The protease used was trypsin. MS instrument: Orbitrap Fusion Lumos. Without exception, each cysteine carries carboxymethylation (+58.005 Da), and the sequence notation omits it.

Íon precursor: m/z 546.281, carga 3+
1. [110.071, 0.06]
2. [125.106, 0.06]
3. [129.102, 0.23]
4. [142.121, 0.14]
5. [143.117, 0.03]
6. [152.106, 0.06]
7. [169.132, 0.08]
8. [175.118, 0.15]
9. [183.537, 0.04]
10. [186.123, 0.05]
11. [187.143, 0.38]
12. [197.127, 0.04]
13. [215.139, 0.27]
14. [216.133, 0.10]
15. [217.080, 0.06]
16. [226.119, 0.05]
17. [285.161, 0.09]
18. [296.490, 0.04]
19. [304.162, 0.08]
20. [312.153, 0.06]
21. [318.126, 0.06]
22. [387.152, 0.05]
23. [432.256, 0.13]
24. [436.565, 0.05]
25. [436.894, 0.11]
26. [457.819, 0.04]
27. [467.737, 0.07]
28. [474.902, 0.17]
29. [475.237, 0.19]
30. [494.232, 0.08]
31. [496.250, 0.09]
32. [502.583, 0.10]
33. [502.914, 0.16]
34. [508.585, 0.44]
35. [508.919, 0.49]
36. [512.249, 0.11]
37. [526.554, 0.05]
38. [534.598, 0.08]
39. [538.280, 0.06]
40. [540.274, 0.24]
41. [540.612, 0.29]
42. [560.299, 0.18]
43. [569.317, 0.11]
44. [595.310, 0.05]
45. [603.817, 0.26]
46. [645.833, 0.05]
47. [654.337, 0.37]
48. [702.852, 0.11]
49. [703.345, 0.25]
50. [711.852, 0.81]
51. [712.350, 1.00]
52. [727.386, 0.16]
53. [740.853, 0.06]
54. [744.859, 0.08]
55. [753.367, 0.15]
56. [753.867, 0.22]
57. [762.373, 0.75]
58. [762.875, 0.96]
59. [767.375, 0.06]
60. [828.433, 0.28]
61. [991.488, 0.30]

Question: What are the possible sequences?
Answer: {"LTDTSKYTGTHKER": 0.99}

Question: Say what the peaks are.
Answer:
- 712.350: y12^2 M+1
- 762.875: y13^2 M+1
- 711.852: y12^2
- 762.373: y13^2
- 508.919: y13^3 M+1
- 508.585: y13^3
- 187.143: a2
- 654.337: y11^2
- 991.488: y8
- 540.612: p-H2O^3 M+1
- 828.433: y7
- 215.139: b2
- 603.817: y10^2
- 703.345: y12-NH3^2
- 540.274: p-H2O^3
- 753.867: y13-NH3^2
- 475.237: b9-H2O^2
- 560.299: y9^2
- 474.902: y12^3
- 727.386: y6
- 753.367: y13-H2O^2
- 175.118: y1
- 432.256: y3
- 702.852: y12-H2O^2
- 569.317: y4
- 216.133: int(SK)
- 496.250: y8^2
- 285.161: y4^2
- 304.162: y2
- 217.080: int(TD)
- 312.153: b3-H2O
- 110.071: immonium H
- 436.565: y11^3
- 197.127: b2-H2O